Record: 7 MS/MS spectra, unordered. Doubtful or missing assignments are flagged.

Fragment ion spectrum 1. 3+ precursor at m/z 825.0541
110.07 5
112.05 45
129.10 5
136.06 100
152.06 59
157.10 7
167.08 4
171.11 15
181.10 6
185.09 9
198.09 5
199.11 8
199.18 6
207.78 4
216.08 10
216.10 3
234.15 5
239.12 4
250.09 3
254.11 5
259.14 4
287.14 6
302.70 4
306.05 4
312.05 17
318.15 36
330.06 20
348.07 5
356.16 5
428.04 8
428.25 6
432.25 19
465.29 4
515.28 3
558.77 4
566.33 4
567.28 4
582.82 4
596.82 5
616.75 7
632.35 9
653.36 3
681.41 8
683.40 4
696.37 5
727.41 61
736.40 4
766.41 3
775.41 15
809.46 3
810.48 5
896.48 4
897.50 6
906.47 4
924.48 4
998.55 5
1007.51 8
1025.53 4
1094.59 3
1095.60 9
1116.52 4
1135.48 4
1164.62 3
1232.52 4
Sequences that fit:
- LITHTSTSTTPTPSSSSSST[Phospho]PTSK (low)
- LITHTSTSTTPTPSSSS[Phospho]SSTPTSK (very low)
- LITHTSTSTTPTPSSSSS[Phospho]STPTSK (very low)
- LITHTSTSTTPTPSSSSSS[Phospho]TPTSK (very low)
Same sequence; the site is what is uncertain.
Assignments (first sequence):
110.07 5 Imm-H
112.05 45 ?
129.10 5 y1-H2O
136.06 100 ?
152.06 59 ?
157.10 7 ?
167.08 4 ?
171.11 15 ?
181.10 6 ?
185.09 9 ?
198.09 5 ?
199.11 8 ?
199.18 6 a2
207.78 4 ?
216.08 10 ?
216.10 3 ?
234.15 5 y2
239.12 4 ?
250.09 3 ?
254.11 5 ?
259.14 4 ?
287.14 6 ?
302.70 4 ?
306.05 4 ?
312.05 17 ?
318.15 36 ?
330.06 20 ?
348.07 5 ?
356.16 5 ?
428.04 8 ?
428.25 6 ?
432.25 19 y4
465.29 4 b4
515.28 3 y5-H3PO4
558.77 4 ?
566.33 4 b5
567.28 4 ?
582.82 4 ?
596.82 5 ?
616.75 7 y12++
632.35 9 ?
653.36 3 b6
681.41 8 ?
683.40 4 ?
696.37 5 ?
727.41 61 ?
736.40 4 b7-H2O
766.41 3 ?
775.41 15 ?
809.46 3 ?
810.48 5 ?
896.48 4 ?
897.50 6 ?
906.47 4 ?
924.48 4 b9-H2O
998.55 5 ?
1007.51 8 ?
1025.53 4 b10-H2O
1094.59 3 ?
1095.60 9 ?
1116.52 4 ?
1135.48 4 ?
1164.62 3 ?
1232.52 4 y12

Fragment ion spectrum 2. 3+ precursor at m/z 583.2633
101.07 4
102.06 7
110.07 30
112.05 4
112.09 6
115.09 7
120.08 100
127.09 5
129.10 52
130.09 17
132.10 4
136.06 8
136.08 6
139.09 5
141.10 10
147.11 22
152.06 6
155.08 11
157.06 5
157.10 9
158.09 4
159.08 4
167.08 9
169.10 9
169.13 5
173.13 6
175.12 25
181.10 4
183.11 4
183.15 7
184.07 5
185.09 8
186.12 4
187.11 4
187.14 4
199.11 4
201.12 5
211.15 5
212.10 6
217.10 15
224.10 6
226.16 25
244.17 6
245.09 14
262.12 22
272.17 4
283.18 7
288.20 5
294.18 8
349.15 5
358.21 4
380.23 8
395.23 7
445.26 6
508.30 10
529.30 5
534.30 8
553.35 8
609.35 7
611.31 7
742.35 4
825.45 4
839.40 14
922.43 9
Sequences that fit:
- FNSPGPKT[Phospho]PMTDTFK (fairly high)
- FNS[Phospho]PGPKTPMTDTFK (very low)
Same sequence; the site is what is uncertain.
Assignments (first sequence):
101.07 4 ?
102.06 7 ?
110.07 30 ?
112.05 4 ?
112.09 6 ?
115.09 7 ?
120.08 100 Imm-F
127.09 5 ?
129.10 52 y1-H2O
130.09 17 y1-NH3
132.10 4 ?
136.06 8 ?
136.08 6 ?
139.09 5 ?
141.10 10 ?
147.11 22 y1
152.06 6 ?
155.08 11 ?
157.06 5 ?
157.10 9 ?
158.09 4 ?
159.08 4 ?
167.08 9 ?
169.10 9 ?
169.13 5 ?
173.13 6 ?
175.12 25 ?
181.10 4 ?
183.11 4 ?
183.15 7 ?
184.07 5 ?
185.09 8 ?
186.12 4 ?
187.11 4 ?
187.14 4 ?
199.11 4 ?
201.12 5 ?
211.15 5 ?
212.10 6 ?
217.10 15 ?
224.10 6 ?
226.16 25 ?
244.17 6 ?
245.09 14 b2-NH3
262.12 22 b2
272.17 4 ?
283.18 7 int. GPK
288.20 5 ?
294.18 8 y2
349.15 5 b3
358.21 4 ?
380.23 8 int. PGPK
395.23 7 y3
445.26 6 ?
508.30 10 ?
529.30 5 ?
534.30 8 ?
553.35 8 ?
609.35 7 ?
611.31 7 y5
742.35 4 y6
825.45 4 ?
839.40 14 y7
922.43 9 y8-H3PO4

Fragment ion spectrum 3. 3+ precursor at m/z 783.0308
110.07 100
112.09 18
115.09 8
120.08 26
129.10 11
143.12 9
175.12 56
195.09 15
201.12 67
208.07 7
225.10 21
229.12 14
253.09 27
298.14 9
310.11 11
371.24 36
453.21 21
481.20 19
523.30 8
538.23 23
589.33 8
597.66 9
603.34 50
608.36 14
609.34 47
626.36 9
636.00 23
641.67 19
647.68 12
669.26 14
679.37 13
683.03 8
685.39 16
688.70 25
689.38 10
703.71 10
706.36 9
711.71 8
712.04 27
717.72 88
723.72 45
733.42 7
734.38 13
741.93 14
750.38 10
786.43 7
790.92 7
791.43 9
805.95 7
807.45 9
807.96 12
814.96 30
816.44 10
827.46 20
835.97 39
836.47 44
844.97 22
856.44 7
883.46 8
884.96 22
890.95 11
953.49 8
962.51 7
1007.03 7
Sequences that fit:
- DIDHGMIS[Phospho]VRPPSRPAS[Phospho]PVR (low)
- DIDHGMIS[Phospho]VRPPS[Phospho]RPASPVR (very low)
- DIDHGMISVRPPS[Phospho]RPAS[Phospho]PVR (very low)
Same sequence; the site is what is uncertain.
Assignments (first sequence):
110.07 100 Imm-H
112.09 18 Imm-R-NH3
115.09 8 ?
120.08 26 ?
129.10 11 ?
143.12 9 ?
175.12 56 y1
195.09 15 ?
201.12 67 a2
208.07 7 ?
225.10 21 ?
229.12 14 b2
253.09 27 ?
298.14 9 ?
310.11 11 int. DHG
371.24 36 y3
453.21 21 a4
481.20 19 b4
523.30 8 y10-H3PO4++
538.23 23 b5
589.33 8 ?
597.66 9 ?
603.34 50 ?
608.36 14 y6-H3PO4
609.34 47 ?
626.36 9 ?
636.00 23 ?
641.67 19 ?
647.68 12 ?
669.26 14 b6
679.37 13 ?
683.03 8 ?
685.39 16 ?
688.70 25 ?
689.38 10 ?
703.71 10 ?
706.36 9 ?
711.71 8 ?
712.04 27 ?
717.72 88 ?
723.72 45 ?
733.42 7 ?
734.38 13 y13-H3PO4++
741.93 14 ?
750.38 10 parent-H3PO4+++
786.43 7 ?
790.92 7 y14-H3PO4++
791.43 9 y14-H3PO4++ iso1
805.95 7 ?
807.45 9 ?
807.96 12 ?
814.96 30 ?
816.44 10 ?
827.46 20 ?
835.97 39 ?
836.47 44 ?
844.97 22 ?
856.44 7 b16-H3PO4++
883.46 8 ?
884.96 22 y16-H3PO4++
890.95 11 ?
953.49 8 y17-H3PO4++
962.51 7 ?
1007.03 7 ?

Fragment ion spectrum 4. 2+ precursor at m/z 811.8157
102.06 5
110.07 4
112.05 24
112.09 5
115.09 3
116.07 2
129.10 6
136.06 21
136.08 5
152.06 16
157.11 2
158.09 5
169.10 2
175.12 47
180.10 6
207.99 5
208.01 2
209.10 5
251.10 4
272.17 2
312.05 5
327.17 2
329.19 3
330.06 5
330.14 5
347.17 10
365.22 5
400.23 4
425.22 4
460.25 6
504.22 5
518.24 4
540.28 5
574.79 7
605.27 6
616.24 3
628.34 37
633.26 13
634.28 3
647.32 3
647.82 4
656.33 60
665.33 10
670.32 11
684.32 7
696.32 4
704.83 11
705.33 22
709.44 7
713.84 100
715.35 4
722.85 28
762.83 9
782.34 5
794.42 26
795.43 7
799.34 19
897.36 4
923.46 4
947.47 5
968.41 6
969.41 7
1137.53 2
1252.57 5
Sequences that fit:
- DYS[Phospho]REPS[Phospho]PALGDR (high)
Assignments:
102.06 5 Imm-E
110.07 4 ?
112.05 24 ?
112.09 5 Imm-R-NH3
115.09 3 ?
116.07 2 ?
129.10 6 ?
136.06 21 ?
136.08 5 Imm-Y
152.06 16 ?
157.11 2 y1-H2O
158.09 5 y1-NH3
169.10 2 ?
175.12 47 y1
180.10 6 ?
207.99 5 ?
208.01 2 ?
209.10 5 ?
251.10 4 a2
272.17 2 ?
312.05 5 ?
327.17 2 ?
329.19 3 ?
330.06 5 ?
330.14 5 y3-NH3
347.17 10 y3
365.22 5 ?
400.23 4 ?
425.22 4 ?
460.25 6 y4
504.22 5 b4-H3PO4
518.24 4 ?
540.28 5 y10-H3PO4++
574.79 7 ?
605.27 6 ?
616.24 3 ?
628.34 37 y6
633.26 13 b5-H3PO4
634.28 3 ?
647.32 3 ?
647.82 4 ?
656.33 60 ?
665.33 10 ?
670.32 11 ?
684.32 7 ?
696.32 4 ?
704.83 11 ?
705.33 22 ?
709.44 7 ?
713.84 100 ?
715.35 4 ?
722.85 28 ?
762.83 9 parent-H3PO4++
782.34 5 ?
794.42 26 y8-H3PO4
795.43 7 ?
799.34 19 ?
897.36 4 ?
923.46 4 y9-H3PO4
947.47 5 ?
968.41 6 ?
969.41 7 ?
1137.53 2 ?
1252.57 5 ?

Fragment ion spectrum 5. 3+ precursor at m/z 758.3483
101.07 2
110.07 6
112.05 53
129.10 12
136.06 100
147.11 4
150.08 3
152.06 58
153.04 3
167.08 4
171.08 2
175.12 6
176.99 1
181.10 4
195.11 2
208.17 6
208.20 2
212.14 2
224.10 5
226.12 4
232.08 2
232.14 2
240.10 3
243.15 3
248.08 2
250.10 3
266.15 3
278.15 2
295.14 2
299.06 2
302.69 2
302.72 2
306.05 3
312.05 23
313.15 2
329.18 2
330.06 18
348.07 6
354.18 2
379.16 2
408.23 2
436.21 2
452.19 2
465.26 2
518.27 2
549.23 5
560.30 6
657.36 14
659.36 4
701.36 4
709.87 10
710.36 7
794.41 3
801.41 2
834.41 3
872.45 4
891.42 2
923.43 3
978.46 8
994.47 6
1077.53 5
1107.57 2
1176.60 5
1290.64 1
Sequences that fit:
- HASSS[Phospho]PPPQQVVSGTSQSQAGR (medium)
- HASS[Phospho]SPPPQQVVSGTSQSQAGR (very low)
- HAS[Phospho]SSPPPQQVVSGTSQSQAGR (very low)
Same sequence; the site is what is uncertain.
Assignments (first sequence):
101.07 2 Imm-Q
110.07 6 Imm-H
112.05 53 ?
129.10 12 ?
136.06 100 ?
147.11 4 ?
150.08 3 ?
152.06 58 ?
153.04 3 ?
167.08 4 ?
171.08 2 ?
175.12 6 y1
176.99 1 ?
181.10 4 ?
195.11 2 ?
208.17 6 ?
208.20 2 ?
212.14 2 ?
224.10 5 ?
226.12 4 ?
232.08 2 ?
232.14 2 y2
240.10 3 ?
243.15 3 ?
248.08 2 ?
250.10 3 ?
266.15 3 ?
278.15 2 ?
295.14 2 ?
299.06 2 ?
302.69 2 ?
302.72 2 ?
306.05 3 ?
312.05 23 ?
313.15 2 ?
329.18 2 ?
330.06 18 ?
348.07 6 ?
354.18 2 ?
379.16 2 ?
408.23 2 ?
436.21 2 b9-H3PO4++
452.19 2 b5-H3PO4
465.26 2 ?
518.27 2 y5
549.23 5 b10++
560.30 6 ?
657.36 14 ?
659.36 4 ?
701.36 4 ?
709.87 10 ?
710.36 7 ?
794.41 3 ?
801.41 2 ?
834.41 3 y8
872.45 4 ?
891.42 2 y9
923.43 3 ?
978.46 8 y10
994.47 6 ?
1077.53 5 y11
1107.57 2 ?
1176.60 5 y12
1290.64 1 ?

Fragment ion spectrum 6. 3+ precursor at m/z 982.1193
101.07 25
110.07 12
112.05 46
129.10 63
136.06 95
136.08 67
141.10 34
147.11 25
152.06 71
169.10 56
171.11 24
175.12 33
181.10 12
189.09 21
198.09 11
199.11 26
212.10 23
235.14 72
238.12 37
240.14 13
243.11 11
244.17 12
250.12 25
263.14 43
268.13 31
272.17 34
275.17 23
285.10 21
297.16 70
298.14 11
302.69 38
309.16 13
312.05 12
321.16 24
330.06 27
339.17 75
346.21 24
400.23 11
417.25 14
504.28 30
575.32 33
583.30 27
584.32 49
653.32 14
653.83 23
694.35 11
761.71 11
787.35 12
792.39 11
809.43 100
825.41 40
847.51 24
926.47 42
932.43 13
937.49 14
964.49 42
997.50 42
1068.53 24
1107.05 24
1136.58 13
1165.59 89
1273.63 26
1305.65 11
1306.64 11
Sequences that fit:
- YVTSNS[Phospho]PTSPTTVQQHAQQPQPSQPR (low)
- YVTS[Phospho]NSPTSPTTVQQHAQQPQPSQPR (very low)
- YVT[Phospho]SNSPTSPTTVQQHAQQPQPSQPR (very low)
- YVTSNSPTS[Phospho]PTTVQQHAQQPQPSQPR (very low)
Same sequence; the site is what is uncertain.
Assignments (first sequence):
101.07 25 Imm-Q
110.07 12 Imm-H
112.05 46 ?
129.10 63 ?
136.06 95 ?
136.08 67 Imm-Y
141.10 34 ?
147.11 25 ?
152.06 71 ?
169.10 56 ?
171.11 24 ?
175.12 33 y1
181.10 12 ?
189.09 21 ?
198.09 11 ?
199.11 26 ?
212.10 23 ?
235.14 72 a2
238.12 37 ?
240.14 13 ?
243.11 11 ?
244.17 12 ?
250.12 25 ?
263.14 43 b2
268.13 31 ?
272.17 34 y2
275.17 23 ?
285.10 21 ?
297.16 70 ?
298.14 11 ?
302.69 38 ?
309.16 13 ?
312.05 12 ?
321.16 24 ?
330.06 27 ?
339.17 75 ?
346.21 24 ?
400.23 11 y3
417.25 14 ?
504.28 30 ?
575.32 33 ?
583.30 27 ?
584.32 49 y5
653.32 14 ?
653.83 23 ?
694.35 11 y6-H2O
761.71 11 ?
787.35 12 ?
792.39 11 y7-NH3
809.43 100 y7
825.41 40 ?
847.51 24 ?
926.47 42 ?
932.43 13 ?
937.49 14 y8
964.49 42 y17++
997.50 42 ?
1068.53 24 ?
1107.05 24 y20++
1136.58 13 y10
1165.59 89 ?
1273.63 26 y11
1305.65 11 ?
1306.64 11 ?

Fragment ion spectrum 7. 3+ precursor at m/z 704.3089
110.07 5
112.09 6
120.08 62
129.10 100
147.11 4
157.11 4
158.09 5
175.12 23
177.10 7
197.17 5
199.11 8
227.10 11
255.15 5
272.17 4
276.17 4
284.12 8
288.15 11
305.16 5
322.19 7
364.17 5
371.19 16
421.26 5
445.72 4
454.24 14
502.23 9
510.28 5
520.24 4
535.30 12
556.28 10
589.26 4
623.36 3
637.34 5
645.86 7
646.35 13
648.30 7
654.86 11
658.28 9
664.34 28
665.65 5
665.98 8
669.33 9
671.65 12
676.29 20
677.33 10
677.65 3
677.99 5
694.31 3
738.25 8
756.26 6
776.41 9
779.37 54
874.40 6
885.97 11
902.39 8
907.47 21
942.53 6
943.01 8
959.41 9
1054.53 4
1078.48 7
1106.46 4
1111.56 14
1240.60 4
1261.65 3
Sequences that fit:
- RMTMSS[Phospho]PEGFKDENVFR (very low)
- RMTMS[Phospho]SPEGFKDENVFR (very low)
- RMT[Phospho]MSSPEGFKDENVFR (very low)
Same sequence; the site is what is uncertain.
Assignments (first sequence):
110.07 5 ?
112.09 6 Imm-R-NH3
120.08 62 Imm-F
129.10 100 ?
147.11 4 ?
157.11 4 y1-H2O
158.09 5 y1-NH3
175.12 23 y1
177.10 7 ?
197.17 5 ?
199.11 8 int. PE-CO
227.10 11 int. PE
255.15 5 ?
272.17 4 ?
276.17 4 int. FK
284.12 8 int. PEG
288.15 11 b2
305.16 5 y2-NH3
322.19 7 y2
364.17 5 ?
371.19 16 b3-H2O
421.26 5 y3
445.72 4 y7-NH3++
454.24 14 y7++
502.23 9 b4-H2O
510.28 5 ?
520.24 4 b4
535.30 12 y4
556.28 10 y9++
589.26 4 b5-H2O
623.36 3 ?
637.34 5 ?
645.86 7 ?
646.35 13 ?
648.30 7 ?
654.86 11 ?
658.28 9 ?
664.34 28 y5
665.65 5 ?
665.98 8 ?
669.33 9 y11++
671.65 12 parent-H3PO4+++
676.29 20 b6-H3PO4
677.33 10 ?
677.65 3 ?
677.99 5 ?
694.31 3 ?
738.25 8 ?
756.26 6 b6-H2O
776.41 9 ?
779.37 54 y6
874.40 6 ?
885.97 11 ?
902.39 8 b8-H3PO4
907.47 21 y7
942.53 6 ?
943.01 8 ?
959.41 9 b9-H3PO4
1054.53 4 y8
1078.48 7 ?
1106.46 4 ?
1111.56 14 y9
1240.60 4 y10
1261.65 3 ?

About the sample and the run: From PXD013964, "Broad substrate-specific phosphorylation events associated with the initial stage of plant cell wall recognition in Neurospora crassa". The sample analysed here came from Neurospora crassa. Peptides were generated by digestion with trypsin. Instrument: Q Exactive.